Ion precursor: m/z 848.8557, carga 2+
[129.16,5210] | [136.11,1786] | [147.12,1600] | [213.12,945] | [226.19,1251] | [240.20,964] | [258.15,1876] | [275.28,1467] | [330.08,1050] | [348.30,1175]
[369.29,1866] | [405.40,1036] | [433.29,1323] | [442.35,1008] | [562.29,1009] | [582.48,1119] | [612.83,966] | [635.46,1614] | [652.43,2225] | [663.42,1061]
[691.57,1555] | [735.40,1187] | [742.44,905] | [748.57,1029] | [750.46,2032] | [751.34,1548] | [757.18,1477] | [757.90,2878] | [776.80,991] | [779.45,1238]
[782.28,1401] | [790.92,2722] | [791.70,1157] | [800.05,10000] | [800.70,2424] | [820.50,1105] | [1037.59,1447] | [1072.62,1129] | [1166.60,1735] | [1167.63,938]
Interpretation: LS[+79.9663]LHEEEGSSGSEQK
Probability correct: 99%
Runners-up: n/a
PTMs: phosphorylation on S2
Chemical formula: C65H106N19O32P
Mass error: -1.2 ppm
Protein match: Ankyrin-3 (ANK3, Q12955)
Protein positions: 4341-4355
Observed mass: 1695.697 Da
Ions assigned: 147.12 y1; 275.28 y2; 635.46 y6; 779.45 y8; 1037.59 y10; 1166.60 y11; 652.43 y12++; 129.16 y1-H2O; 258.15 y2-NH3; 433.29 b4-H3PO4; 562.29 b5-H3PO4; 691.57 b6-H3PO4; 820.50 b7-H3PO4; 800.05 parent-H3PO4++; 1167.63 y11 iso1

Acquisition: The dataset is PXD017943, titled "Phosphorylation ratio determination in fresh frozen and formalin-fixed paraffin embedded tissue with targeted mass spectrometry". The sample analysed here came from Homo sapiens. Conditions of this sample: material: fresh frozen brain tissue; clinical group: normal brain. MS instrument: Orbitrap Fusion Lumos. Expect fragment mass errors of up to 0.5 m/z.